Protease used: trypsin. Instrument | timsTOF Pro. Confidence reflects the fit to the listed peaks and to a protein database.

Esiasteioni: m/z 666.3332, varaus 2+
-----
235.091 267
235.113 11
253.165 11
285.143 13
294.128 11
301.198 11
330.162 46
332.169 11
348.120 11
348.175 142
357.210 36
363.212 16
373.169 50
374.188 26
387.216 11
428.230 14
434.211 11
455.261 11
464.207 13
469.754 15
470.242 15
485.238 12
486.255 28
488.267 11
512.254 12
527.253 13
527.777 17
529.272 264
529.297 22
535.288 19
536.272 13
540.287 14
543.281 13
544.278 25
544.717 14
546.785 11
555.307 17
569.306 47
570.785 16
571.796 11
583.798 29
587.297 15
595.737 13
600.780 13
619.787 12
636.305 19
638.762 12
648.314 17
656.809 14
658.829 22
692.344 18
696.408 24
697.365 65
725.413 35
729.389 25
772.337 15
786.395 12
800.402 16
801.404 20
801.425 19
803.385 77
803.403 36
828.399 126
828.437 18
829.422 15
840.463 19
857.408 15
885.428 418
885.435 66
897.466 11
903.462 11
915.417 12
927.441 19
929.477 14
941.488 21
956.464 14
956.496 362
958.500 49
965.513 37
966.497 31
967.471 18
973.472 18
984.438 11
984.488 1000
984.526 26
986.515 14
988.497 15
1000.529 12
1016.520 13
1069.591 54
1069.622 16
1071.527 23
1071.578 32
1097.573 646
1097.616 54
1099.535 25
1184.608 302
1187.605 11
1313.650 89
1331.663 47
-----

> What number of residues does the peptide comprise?
A total of 13 residues.

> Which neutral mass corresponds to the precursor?
Taking the proton mass 1.00728 off the m/z and then multiplying by 2 gives 1330.652 Da.

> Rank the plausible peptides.
1. GSDLRPAMGVLSE (99%)

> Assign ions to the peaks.
- 235.091: y(2) +SE
- 348.175: y(3) +L
- 803.403: y(8)
- 1187.605: y(11) +DLR
- 373.169: b(4)
- 529.272: b(5) +R
- 697.365: b(7) +PA
- 828.399: b(8) +M
- 885.428: b(9) +G
- 984.488: b(10) +V
- 1097.573: b(11) +L
- 1184.608: b(12) +S
- 330.162: y(3)-H2O
- 486.255: y(5)-H2O
- 941.488: y(9)-H2O
- 434.211: b(9)-H2O(2+)
- 967.471: b(10)-NH3
- 540.287: b(11)-H2O(2+)
- 583.798: b(12)-H2O(2+)
- 800.402: a(8)
- 956.496: a(10)
- 1331.663: prec
- 357.210: int(GVLS)
- 569.306: int(PAMGVL)

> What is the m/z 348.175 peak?
m/z 348.175 represents y(3), namely the last 3 residues (LSE), charge 1+.

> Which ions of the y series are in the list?
y2, y3, y8 and y11.

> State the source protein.
DNA-directed RNA polymerase subunit beta' (rpoC, Q9AAU1), residues 1063 to 1075.